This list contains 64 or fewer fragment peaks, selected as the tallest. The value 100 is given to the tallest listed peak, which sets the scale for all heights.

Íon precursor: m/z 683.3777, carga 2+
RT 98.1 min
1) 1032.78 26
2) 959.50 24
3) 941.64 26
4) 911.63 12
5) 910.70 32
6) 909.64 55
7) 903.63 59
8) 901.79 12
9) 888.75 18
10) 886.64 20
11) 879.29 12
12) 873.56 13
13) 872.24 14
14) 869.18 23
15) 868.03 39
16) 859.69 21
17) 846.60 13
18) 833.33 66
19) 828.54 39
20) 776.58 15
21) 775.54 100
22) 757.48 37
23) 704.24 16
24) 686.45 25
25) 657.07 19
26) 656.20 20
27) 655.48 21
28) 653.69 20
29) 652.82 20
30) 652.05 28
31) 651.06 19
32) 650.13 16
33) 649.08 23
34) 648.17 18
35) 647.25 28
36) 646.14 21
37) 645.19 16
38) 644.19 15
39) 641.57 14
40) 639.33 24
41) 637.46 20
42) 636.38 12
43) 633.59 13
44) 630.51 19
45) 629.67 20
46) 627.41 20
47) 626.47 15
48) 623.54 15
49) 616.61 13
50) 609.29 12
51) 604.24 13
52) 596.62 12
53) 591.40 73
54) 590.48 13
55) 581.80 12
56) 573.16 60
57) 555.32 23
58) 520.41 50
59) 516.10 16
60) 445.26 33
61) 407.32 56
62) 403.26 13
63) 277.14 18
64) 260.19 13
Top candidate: EGFEQIAALFLK, 99%
Modifications: none
Error: +5.0 ppm
Explained intensity: 35%
Cleavages seen: 8 of 11
Neutral mass: 1364.741 Da
Peak assignments:
- y2+, 260.19
- y3+, 407.32
- b4-H2O+, 445.26
- y4+, 520.41
- y10++, 590.48
- y5+, 591.40
- b6-H2O+, 686.45
- y7+, 775.54
- y7+ iso1, 776.58
- b8-H2O+, 828.54
- b8+, 846.60
- y8-NH3+, 886.64
- y8+, 903.63
- b9+, 959.50
- y9+, 1032.78

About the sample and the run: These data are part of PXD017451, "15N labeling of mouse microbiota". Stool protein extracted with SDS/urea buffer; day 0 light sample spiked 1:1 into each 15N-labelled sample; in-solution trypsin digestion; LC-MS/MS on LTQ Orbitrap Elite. Sample conditions: organism: Mus musculus gut microbiota; material: stool; treatment: 15N-labelled diet; mixture: labelled sample plus unlabelled day 0 reference. Enzymatic digestion was performed using trypsin. Fragmentation: CID; instrument: LTQ Orbitrap Elite. Expect fragment mass errors of up to 0.5 m/z.